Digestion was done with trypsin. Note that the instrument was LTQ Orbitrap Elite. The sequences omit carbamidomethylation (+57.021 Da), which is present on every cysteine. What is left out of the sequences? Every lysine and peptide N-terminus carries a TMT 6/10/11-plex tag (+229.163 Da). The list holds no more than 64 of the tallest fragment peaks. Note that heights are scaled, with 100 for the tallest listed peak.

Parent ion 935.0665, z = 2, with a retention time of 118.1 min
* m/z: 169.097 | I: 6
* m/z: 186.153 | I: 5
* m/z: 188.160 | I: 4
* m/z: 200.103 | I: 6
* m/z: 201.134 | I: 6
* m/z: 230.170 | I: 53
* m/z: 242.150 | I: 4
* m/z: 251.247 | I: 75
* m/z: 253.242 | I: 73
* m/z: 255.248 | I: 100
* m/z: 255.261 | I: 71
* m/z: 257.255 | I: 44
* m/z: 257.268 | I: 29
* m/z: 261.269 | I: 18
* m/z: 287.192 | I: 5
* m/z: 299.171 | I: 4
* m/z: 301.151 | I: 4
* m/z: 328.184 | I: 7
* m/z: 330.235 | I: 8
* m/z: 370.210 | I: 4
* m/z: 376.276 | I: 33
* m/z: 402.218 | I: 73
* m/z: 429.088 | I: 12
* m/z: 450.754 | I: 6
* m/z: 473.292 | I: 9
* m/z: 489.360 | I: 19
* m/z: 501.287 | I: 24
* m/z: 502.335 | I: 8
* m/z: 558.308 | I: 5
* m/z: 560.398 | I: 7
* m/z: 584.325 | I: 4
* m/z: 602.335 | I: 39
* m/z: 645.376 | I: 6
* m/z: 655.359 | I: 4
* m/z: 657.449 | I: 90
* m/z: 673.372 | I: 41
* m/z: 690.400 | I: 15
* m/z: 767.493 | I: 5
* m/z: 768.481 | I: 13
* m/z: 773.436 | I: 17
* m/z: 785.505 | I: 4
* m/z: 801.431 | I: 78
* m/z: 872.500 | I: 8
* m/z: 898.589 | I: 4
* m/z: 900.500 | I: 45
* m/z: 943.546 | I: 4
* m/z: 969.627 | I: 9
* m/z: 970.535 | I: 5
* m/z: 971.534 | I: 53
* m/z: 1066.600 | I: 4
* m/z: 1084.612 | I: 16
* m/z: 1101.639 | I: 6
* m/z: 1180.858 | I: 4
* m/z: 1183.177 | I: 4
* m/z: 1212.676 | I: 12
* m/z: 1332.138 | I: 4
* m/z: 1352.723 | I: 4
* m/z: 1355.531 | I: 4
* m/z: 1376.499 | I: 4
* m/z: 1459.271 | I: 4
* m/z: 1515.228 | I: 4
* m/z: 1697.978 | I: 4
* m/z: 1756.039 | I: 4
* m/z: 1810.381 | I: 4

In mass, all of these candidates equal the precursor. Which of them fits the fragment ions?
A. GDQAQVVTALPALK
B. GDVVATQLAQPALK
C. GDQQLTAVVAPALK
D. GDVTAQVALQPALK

D
b and y ions matched to peaks: 7 for A, 12 for B, 7 for C and 17 for D.

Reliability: 0.99
Fragment matches: 169.097 is int(PA), 200.103 is int(AQ), 230.170 is whole tag, 242.150 is int(LQ), 287.192 is b1, 299.171 is int(AQV), 301.151 is int(TAQ), 370.210 is int(AQVA), 376.276 is y1, 402.218 is b2, 473.292 is a3, 489.360 is y2, 501.287 is b3, 560.398 is y3, 584.325 is b4-H2O, 602.335 is b4, 645.376 is a5, 655.359 is b5-H2O, 657.449 is y4, 673.372 is b5, 768.481 is y5-NH3, 773.436 is a6, 785.505 is y5, 801.431 is b6, 872.500 is a7, 898.589 is y6, 900.500 is b7, 943.546 is a8, 969.627 is y7, 971.534 is b8, 1066.600 is b9-H2O, 1084.612 is b9, 1212.676 is b10